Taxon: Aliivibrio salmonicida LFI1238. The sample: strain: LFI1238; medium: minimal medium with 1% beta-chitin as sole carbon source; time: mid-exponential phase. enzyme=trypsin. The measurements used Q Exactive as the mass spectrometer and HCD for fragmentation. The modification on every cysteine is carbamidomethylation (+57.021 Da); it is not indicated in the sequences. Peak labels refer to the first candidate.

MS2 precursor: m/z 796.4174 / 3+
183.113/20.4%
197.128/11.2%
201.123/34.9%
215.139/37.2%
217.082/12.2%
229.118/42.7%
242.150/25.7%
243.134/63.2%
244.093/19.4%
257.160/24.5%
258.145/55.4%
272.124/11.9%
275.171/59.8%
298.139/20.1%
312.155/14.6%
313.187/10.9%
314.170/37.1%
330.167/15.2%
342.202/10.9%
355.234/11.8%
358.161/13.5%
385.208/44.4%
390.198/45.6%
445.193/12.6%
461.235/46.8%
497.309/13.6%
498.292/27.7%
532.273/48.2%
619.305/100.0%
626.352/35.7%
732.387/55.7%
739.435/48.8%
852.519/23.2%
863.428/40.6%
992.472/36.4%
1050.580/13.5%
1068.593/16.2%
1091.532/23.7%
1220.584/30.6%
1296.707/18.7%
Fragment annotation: y2 +QK (275.171); y3 +D (390.198); y4 +A (461.235); y5 +A (532.273); y6 +S (619.305); y7 +L (732.387); y8 +M (863.428); y9 +E (992.472); y10 +V (1091.532); y11 +E (1220.584); b2 +LE (243.134); b3 +A (314.170); b4 +A (385.208); b5 +I (498.292); b6 +Q (626.352); b7 +L (739.435); b8 +I (852.519); b10 +DT (1068.593); b12 +VE (1296.707); y2-H2O (257.160); y2-NH3 (258.145); b10-H2O (1050.580); a2 (215.139); internal-TV-H2O (183.113); internal-TV (201.123); internal-DT (217.082); internal-ID (229.118); internal-IQ (242.150); internal-DQ (244.093); internal-EAA (272.124); internal-IDT-H2O (312.155); internal-AIQ (313.187); internal-IDT (330.167); internal-LID (342.202); internal-IQL (355.234); internal-EVE (358.161); internal-DTVE (445.193)
Candidates:
1. LEAAIQLIDTVEVEMLSAADQK (0.99)
Share of listed intensity explained: 96%
Cleavages seen: 18 of 21
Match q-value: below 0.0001
Taxon: Aliivibrio salmonicida
Precursor neutral mass: 2386.230 Da